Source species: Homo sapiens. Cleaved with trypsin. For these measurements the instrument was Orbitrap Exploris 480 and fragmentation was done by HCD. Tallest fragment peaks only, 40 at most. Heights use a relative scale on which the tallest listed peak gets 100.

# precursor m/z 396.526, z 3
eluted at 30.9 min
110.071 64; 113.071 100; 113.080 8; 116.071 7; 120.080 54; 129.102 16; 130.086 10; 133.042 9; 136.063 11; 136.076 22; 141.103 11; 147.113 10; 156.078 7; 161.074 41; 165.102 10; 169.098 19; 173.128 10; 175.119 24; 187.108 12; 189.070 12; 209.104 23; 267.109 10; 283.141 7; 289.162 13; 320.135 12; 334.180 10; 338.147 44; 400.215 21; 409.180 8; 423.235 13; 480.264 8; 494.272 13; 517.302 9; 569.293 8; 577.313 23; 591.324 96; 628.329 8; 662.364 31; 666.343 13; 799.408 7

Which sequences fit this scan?
GMAEHAPATFR (99%)

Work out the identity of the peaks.
- 110.07: imm H
- 120.08: imm F
- 141.10: int AP-CO
- 161.07: a2
- 169.10: int AP
- 175.12: y1
- 189.07: b2
- 209.10: int HA
- 267.11: int EH
- 320.14: int AEH-H2O
- 338.15: int AEH
- 400.22: y7++
- 409.18: int AEHA
- 423.24: y3
- 494.27: y4
- 591.32: y5
- 662.36: y6

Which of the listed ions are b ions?
b2.